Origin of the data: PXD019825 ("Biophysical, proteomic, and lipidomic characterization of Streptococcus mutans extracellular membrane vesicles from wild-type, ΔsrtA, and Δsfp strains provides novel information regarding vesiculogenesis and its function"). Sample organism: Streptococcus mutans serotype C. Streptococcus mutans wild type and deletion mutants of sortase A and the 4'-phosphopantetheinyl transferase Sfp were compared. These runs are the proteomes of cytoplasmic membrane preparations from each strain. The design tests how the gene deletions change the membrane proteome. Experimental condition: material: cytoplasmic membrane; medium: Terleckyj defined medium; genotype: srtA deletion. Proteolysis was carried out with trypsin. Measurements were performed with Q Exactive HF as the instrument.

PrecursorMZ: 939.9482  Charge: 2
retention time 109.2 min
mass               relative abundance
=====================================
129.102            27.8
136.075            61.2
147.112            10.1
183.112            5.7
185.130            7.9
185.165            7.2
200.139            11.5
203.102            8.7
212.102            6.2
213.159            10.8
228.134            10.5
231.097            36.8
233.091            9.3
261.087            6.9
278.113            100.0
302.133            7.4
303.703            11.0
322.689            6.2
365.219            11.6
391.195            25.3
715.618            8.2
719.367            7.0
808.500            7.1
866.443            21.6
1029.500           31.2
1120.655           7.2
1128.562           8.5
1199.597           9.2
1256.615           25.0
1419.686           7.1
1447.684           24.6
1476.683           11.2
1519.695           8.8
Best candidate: TEATGYGAVYFAEQMLK
Probability correct: 99%
Molecular formula: C85H127N19O27S; Precursor error: -2.7 ppm; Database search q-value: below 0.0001; Protein: Glutamate dehydrogenase (gdhA, A0AAX1K488); Location: 209-225; Species: Streptococcus mutans; Neutral mass: 1877.882 Da; Residues whose order the peaks leave open: T1-E2, A12-L16
Annotation: 147.112 y1, 719.367 y6, 866.443 y7, 1029.500 y8, 1128.562 y9, 1199.597 y10, 1256.615 y11, 1419.686 y12, 1476.683 y13, 231.097 b2, 302.133 b3, 129.102 y1-H2O, 203.102 a2, 228.134 int. GAV, 278.113 int. GYG, 391.195 int. YGAV, 136.075 Y immonium